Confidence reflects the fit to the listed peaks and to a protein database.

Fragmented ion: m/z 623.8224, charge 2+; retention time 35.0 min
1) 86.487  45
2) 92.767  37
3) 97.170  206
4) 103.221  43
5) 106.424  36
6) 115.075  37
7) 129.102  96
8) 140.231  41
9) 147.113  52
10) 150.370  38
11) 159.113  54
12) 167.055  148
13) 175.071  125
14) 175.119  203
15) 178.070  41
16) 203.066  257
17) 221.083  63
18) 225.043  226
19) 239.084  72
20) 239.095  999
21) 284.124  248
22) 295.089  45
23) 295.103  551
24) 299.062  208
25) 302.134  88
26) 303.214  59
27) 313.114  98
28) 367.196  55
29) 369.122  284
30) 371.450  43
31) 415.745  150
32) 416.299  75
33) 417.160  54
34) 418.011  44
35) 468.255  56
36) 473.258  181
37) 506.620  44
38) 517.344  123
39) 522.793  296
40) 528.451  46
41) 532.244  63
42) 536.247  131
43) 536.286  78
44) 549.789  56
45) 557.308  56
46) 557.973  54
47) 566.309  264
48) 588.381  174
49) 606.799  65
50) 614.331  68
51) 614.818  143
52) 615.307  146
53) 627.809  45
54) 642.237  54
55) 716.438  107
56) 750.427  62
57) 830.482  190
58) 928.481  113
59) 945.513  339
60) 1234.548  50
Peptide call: DSVDNQATLKR
Posterior probability: 0.99
Mods: none | Chemical formula: C50H87N17O20 | Share of listed intensity explained: 44% | Cleavages seen: 10 of 10 | Neutral mass: 1245.630 Da | Order not shown by the fragments: none
Interpreted peaks: 175.071 a2 | 175.119 y1 | 203.066 b2 | 284.124 b3-18 | 302.134 b3 | 303.214 y2 | 415.745 y7^2+ | 416.299 y3 | 417.160 b4 | 473.258 y8^2+ | 517.344 y4 | 522.793 y9^2+ | 557.308 y10-18^2+ | 566.309 y10^2+ | 588.381 y5 | 614.818 precursor-18^2+ | 615.307 precursor-17^2+ | 642.237 b6-17 | 716.438 y6 | 830.482 y7 | 928.481 y8-17 | 945.513 y8

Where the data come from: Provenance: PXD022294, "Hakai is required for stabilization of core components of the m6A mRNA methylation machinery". Sample source (organism): Drosophila melanogaster. Recorded for this sample: strain: S2R+; material: cells; genotype: control knockdown (lacZ dsRNA). For digestion, trypsin was used. Instrument: Q Exactive Plus; fragmentation: HCD.